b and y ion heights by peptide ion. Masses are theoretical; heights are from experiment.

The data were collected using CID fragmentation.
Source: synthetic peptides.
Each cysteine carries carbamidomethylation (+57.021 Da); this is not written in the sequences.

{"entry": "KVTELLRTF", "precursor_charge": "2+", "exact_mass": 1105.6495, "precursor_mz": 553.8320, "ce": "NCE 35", "peak_list": {"423.235": [100, "y3"],"879.493": [32, "y7"],"536.319": [19, "y4"],"471.293": [15, "b8(2+)"],"978.562": [14, "y8"],"649.403": [8, "y5"],"420.769": [6, "b7(2+)"],"778.446": [6, "y6"],"941.578": [5, "b8"],"228.171": [3, "b2"],"684.429": [2, "b6"],"267.134": [2, "y2"],"166.086": [2, "y1"],"440.250": [2, "y7(2+)"],"571.345": [2, "b5"],"458.261": [2, "b4"],"840.530": [2, "b7"],"329.218": [1, "b3"],"489.785": [1, "y8(2+)"],"325.205": [1, "y5(2+)"]}}

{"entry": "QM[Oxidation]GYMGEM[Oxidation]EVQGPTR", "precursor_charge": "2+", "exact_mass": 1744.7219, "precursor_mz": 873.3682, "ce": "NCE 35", "peak_list": {"809.339": [100, "y14(2+)"],"558.299": [27, "y5"],"1119.510": [24, "y10"],"430.241": [24, "y4"],"657.368": [17, "y6"],"786.410": [14, "y7"],"684.248": [11, "b6"],"1250.550": [11, "y11"],"627.227": [10, "b5"],"933.446": [9, "y8"],"496.186": [8, "b4"],"1470.570": [8, "b13"],"1470.635": [8, "y13"],"373.219": [7, "y3"],"1089.369": [6, "b9"],"813.291": [6, "b7"],"735.821": [6, "y13(2+)"],"707.310": [4, "y12(2+)"],"625.779": [4, "y11(2+)"],"1316.496": [3, "b11"],"560.259": [3, "y10(2+)"],"1188.437": [3, "b10"],"467.227": [2, "y8(2+)"],"1062.488": [2, "y9"],"276.101": [2, "b2"],"276.167": [2, "y2"],"333.123": [1, "b3"],"960.326": [1, "b8"],"1373.517": [1, "b12"]}}

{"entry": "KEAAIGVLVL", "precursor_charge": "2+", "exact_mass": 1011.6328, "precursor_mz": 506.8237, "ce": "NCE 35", "peak_list": {"441.276": [100, "b9(2+)"],"782.477": [39, "b8"],"669.393": [29, "b7"],"391.742": [28, "b8(2+)"],"881.545": [25, "b9"],"344.254": [12, "y3"],"513.303": [11, "b5"],"231.170": [11, "y2"],"400.219": [6, "b4"],"613.428": [3, "y6"],"329.182": [2, "b3"],"258.145": [1, "b2"],"570.325": [1, "b6"],"500.344": [1, "y5"],"443.323": [1, "y4"],"335.200": [1, "b7(2+)"],"684.465": [1, "y7"],"755.503": [1, "y8"],"257.155": [1, "b5(2+)"]}}

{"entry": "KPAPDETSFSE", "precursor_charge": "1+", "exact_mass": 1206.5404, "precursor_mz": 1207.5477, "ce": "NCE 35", "peak_list": {"911.363": [100, "y8"],"982.400": [80, "y9"],"973.463": [52, "b9"],"1079.453": [49, "y10"],"1060.495": [39, "b10"],"509.272": [19, "b5"],"826.394": [14, "b8"],"739.362": [13, "b7"],"638.314": [13, "b6"],"570.241": [2, "y5"],"699.283": [2, "y6"],"814.310": [1, "y7"],"469.193": [1, "y4"],"394.245": [1, "b4"],"382.161": [1, "y3"]}}

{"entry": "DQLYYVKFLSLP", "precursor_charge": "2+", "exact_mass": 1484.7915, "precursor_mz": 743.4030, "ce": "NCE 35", "peak_list": {"685.871": [100, "b11(2+)"],"685.890": [100, "y11(2+)"],"1370.735": [64, "b11"],"1370.772": [64, "y11"],"782.372": [29, "b6"],"1170.619": [28, "b9"],"1242.713": [26, "y10"],"629.329": [26, "b10(2+)"],"1257.651": [24, "b10"],"704.434": [24, "y6"],"966.566": [22, "y8"],"1129.629": [14, "y9"],"683.304": [12, "b5"],"803.503": [11, "y7"],"520.240": [11, "b4"],"357.177": [11, "b3"],"244.093": [6, "b2"],"585.813": [5, "b9(2+)"],"621.860": [5, "y10(2+)"],"316.187": [5, "y3"],"576.339": [4, "y5"],"910.467": [4, "b7"],"229.155": [3, "y2"],"1057.535": [2, "b8"],"429.271": [1, "y4"],"529.271": [1, "b8(2+)"],"565.318": [1, "y9(2+)"]}}

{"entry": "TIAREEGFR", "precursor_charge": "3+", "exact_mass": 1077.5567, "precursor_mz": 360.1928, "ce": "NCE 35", "peak_list": {"432.720": [100, "y7(2+)"],"215.139": [10, "b2"],"489.262": [4, "y8(2+)"],"379.196": [1, "b7(2+)"],"379.209": [1, "y3"],"397.201": [1, "y6(2+)"],"350.685": [1, "b6(2+)"],"286.164": [1, "b5(2+)"],"286.176": [1, "b3"],"175.119": [1, "y1"],"508.251": [1, "y4"],"221.642": [1, "b4(2+)"],"637.294": [1, "y5"],"161.597": [1, "y2(2+)"],"442.277": [1, "b4"],"322.187": [1, "y2"],"571.320": [1, "b5"],"254.629": [1, "y4(2+)"],"700.362": [1, "b6"],"190.108": [1, "y3(2+)"]}}

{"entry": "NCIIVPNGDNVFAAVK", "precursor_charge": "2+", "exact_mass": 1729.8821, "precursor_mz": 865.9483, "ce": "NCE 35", "peak_list": {"1131.579": [100, "y11"],"1230.648": [23, "y12"],"600.317": [20, "b5"],"501.249": [15, "b4"],"388.165": [13, "b3"],"388.255": [13, "y4"],"1343.641": [9, "b12"],"1343.732": [9, "y13"],"920.484": [4, "y9"],"1034.526": [3, "y10"],"983.461": [3, "b9"],"535.324": [2, "y5"],"1584.784": [2, "b15"],"1456.816": [2, "y14"],"748.435": [2, "y7"],"697.370": [1, "b6"],"1485.715": [1, "b14"],"275.081": [1, "b2"],"808.927": [1, "y15(2+)"],"728.912": [1, "y14(2+)"],"1196.573": [1, "b11"],"615.828": [1, "y12(2+)"],"566.293": [1, "y11(2+)"],"634.392": [1, "y6"],"672.370": [1, "y13(2+)"],"1414.678": [1, "b13"],"317.218": [1, "y3"],"246.181": [1, "y2"],"432.235": [1, "y8(2+)"],"1097.504": [1, "b10"],"1616.846": [1, "y15"]}}